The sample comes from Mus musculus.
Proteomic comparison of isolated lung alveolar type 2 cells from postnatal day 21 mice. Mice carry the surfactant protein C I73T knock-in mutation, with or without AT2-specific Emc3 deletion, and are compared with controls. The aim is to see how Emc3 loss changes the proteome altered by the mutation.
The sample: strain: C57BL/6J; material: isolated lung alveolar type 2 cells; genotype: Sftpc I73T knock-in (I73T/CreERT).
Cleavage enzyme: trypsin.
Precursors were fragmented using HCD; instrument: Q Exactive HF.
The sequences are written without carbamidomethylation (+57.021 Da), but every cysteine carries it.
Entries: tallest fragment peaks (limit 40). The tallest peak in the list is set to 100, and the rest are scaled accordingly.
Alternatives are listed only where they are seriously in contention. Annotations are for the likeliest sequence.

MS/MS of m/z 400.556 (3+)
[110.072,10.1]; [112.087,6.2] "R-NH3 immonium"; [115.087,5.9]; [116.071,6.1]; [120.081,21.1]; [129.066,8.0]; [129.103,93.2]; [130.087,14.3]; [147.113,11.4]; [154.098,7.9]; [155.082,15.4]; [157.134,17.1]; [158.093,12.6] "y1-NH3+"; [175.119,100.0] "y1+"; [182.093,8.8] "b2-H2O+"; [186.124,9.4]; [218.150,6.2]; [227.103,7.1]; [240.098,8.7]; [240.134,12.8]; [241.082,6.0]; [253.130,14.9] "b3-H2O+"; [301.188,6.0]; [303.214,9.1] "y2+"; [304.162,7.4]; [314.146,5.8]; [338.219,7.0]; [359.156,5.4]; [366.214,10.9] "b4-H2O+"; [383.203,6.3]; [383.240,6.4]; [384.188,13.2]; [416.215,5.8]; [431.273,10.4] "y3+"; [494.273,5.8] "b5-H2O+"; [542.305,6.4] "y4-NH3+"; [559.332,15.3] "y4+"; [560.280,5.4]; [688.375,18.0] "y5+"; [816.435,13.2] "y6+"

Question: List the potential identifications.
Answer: QAAIQEQQKR
How sure: very high

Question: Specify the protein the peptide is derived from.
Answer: 5-azacytidine induced gene 1 (Cep131, B1AXI9), residues 331 to 340.

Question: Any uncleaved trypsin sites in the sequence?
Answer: Missed cleavage count: 1; located after K9.

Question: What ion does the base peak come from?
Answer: m/z 175.119 corresponds to y1+, i.e. the last residue (R), charge 1+.

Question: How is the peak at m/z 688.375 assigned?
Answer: mz=688.375; ion=y5+; description=the last 5 residues (EQQKR), charge 1+